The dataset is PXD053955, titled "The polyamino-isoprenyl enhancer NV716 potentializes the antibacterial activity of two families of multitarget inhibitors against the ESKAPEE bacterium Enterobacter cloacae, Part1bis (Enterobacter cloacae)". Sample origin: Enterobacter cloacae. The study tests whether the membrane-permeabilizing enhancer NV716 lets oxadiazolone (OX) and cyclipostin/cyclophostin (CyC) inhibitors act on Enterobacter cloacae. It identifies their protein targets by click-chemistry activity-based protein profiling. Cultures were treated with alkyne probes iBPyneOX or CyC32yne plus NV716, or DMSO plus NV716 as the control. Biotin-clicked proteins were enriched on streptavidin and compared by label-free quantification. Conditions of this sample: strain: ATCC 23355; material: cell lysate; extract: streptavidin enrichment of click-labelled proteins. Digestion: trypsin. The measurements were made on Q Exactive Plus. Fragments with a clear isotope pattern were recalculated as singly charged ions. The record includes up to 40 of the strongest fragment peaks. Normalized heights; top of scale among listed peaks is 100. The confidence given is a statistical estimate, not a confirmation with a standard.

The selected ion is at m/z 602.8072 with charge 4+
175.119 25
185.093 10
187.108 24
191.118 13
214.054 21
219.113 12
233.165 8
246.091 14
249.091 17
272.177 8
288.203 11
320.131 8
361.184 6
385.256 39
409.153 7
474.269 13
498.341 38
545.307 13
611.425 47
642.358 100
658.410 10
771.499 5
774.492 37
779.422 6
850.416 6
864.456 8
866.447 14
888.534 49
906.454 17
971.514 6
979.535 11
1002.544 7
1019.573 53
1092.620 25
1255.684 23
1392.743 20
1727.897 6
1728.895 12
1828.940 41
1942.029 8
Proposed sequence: TM[Oxidation]AFLTSTFHYLLSHPAIADR - confident, 99%
Chemical formula: C110H166N28O31S
Precursor error: +0.1 ppm
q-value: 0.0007
Protein's organism: Enterobacter cloacae
Observed mass: 2407.200 Da
Fragment matches:
| m/z | ion |
|---|---|
| 175.119 | y1 |
| 185.093 | b2-CH4SO |
| 191.118 | internal AF-CO |
| 219.113 | internal AF |
| 249.091 | b2 |
| 320.131 | b3 |
| 361.184 | y3 |
| 474.269 | y4 |
| 545.307 | y5 |
| 642.358 | y6 |
| 779.422 | y7 |
| 864.456 | y15++ |
| 866.447 | y8 |
| 906.454 | y16-NH3++ |
| 971.514 | y17++ |
| 979.535 | y9 |
| 1092.620 | y10 |
| 1255.684 | y11 |
| 1392.743 | y12 |
| 1727.897 | y15 |
| 1828.940 | y16 |
| 1942.029 | y17 |